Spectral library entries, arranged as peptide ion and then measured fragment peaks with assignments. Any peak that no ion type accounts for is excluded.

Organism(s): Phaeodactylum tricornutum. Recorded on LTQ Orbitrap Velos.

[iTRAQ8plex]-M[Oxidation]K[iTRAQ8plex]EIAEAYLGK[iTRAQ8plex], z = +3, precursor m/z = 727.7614
451.316 <10> = y1,
507.296 <18> = b3(2+),
508.336 <53> = y2,
563.838 <22> = b4(2+),
599.358 <15> = b5(2+),
621.420 <28> = y3,
663.878 <32> = b6(2+),
699.396 <54> = b7(2+),
706.427 <100> = parent-CH4SO(3+),
721.756 <8> = parent-H2O(3+),
780.929 <30> = b8(2+),
784.484 <24> = y4,
837.467 <8> = b9(2+),
855.521 <20> = y5,
984.566 <10> = y6,
1055.603 <22> = y7
Estimated confidence: confident

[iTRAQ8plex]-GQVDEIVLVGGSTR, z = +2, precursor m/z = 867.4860
175.119 <37> = y1,
362.233 <38> = b1,
462.294 <15> = a2,
477.241 <55> = y5,
490.288 <66> = b2,
576.310 <25> = y6,
589.357 <25> = b3,
689.393 <45> = y7,
704.384 <65> = b4,
788.462 <41> = y8,
833.429 <43> = b5,
858.479 <30> = parent-H2O(2+),
858.974 <50> = parent-NH3(2+),
901.548 <22> = y9,
946.511 <44> = b6,
1030.588 <100> = y10,
1045.581 <67> = b7,
1145.613 <61> = y11,
1158.664 <42> = b8,
1244.687 <57> = y12,
1257.734 <22> = b9,
1372.750 <28> = y13
Estimated confidence: confident

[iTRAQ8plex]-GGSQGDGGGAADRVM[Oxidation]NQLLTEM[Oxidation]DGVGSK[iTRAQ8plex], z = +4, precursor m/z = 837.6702
263.069 <9> = M[Oxidation]D internal,
320.091 <7> = M[Oxidation]DG internal,
451.316 <12> = y1,
493.159 <6> = TEM[Oxidation]D internal,
538.346 <17> = y2,
595.369 <100> = y3,
694.438 <11> = y4,
745.367 <10> = b14(2+),
751.461 <18> = y5,
806.390 <12> = b6,
818.886 <13> = b15(2+),
866.486 <23> = y6,
875.908 <16> = b16(2+),
939.936 <45> = b17(2+),
996.478 <69> = b18(2+),
1013.530 <7> = y7,
1053.020 <63> = b19(2+),
1094.539 <10> = b20-H2O(2+),
1103.545 <15> = b20(2+),
1159.063 <7> = b21-H2O(2+),
1168.065 <17> = b21(2+)
Estimated confidence: confident

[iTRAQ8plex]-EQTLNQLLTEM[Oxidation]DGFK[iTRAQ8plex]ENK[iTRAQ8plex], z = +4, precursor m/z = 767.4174
356.193 <27> = LNQ internal,
434.253 <25> = b1,
451.313 <34> = y1,
562.308 <30> = b2,
645.354 <28> = b3-H2O,
663.358 <100> = b3,
665.898 <58> = y6(2+),
694.406 <25> = y3,
723.411 <31> = y7(2+),
776.442 <74> = b4,
796.932 <37> = y8(2+),
861.455 <44> = y9(2+),
879.969 <34> = y10-CH4SO(2+),
890.486 <53> = b5,
911.975 <88> = y10(2+),
936.520 <30> = y11-CH4SO(2+),
968.518 <55> = y11(2+),
1018.545 <91> = b6,
1131.624 <52> = b7
Estimated confidence: confident

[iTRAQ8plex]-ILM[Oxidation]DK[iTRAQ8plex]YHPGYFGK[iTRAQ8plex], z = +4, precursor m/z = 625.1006
110.071 <100> = Imm-H,
136.076 <50> = Imm-Y,
318.145 <42> = PGY internal,
418.296 <64> = b1,
451.314 <75> = y1,
508.338 <38> = y2,
509.292 <44> = b7(3+),
609.104 <75> = parent-CH4SO(4+),
613.370 <29> = b5(2+),
655.405 <33> = y3,
694.905 <61> = b6(2+),
763.434 <52> = b7(2+),
818.472 <25> = y4
Estimated confidence: confident

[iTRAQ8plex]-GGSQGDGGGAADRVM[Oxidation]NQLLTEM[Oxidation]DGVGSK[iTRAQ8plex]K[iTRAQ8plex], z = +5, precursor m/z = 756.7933
451.316 <28> = y1,
506.286 <23> = b3,
514.336 <76> = y4(2+),
563.867 <24> = y5(2+),
592.381 <78> = y6(2+),
634.344 <27> = b4,
649.898 <50> = y7(2+),
691.411 <31> = y8-CH4SO(2+),
723.416 <71> = y8(2+),
787.933 <49> = y9(2+),
806.404 <38> = b6,
818.882 <31> = b15(2+),
838.458 <100> = y10(2+),
863.001 <18> = y11-CH4SO(2+),
895.001 <41> = y11(2+),
911.479 <20> = y19(3+),
911.826 <20> = y19(3+) iso1,
939.935 <90> = b17(2+),
951.540 <17> = y12(2+),
992.186 <34> = y23(3+),
996.478 <94> = b18(2+),
1049.543 <24> = y25(3+),
1053.022 <25> = b19(2+)
Estimated confidence: confident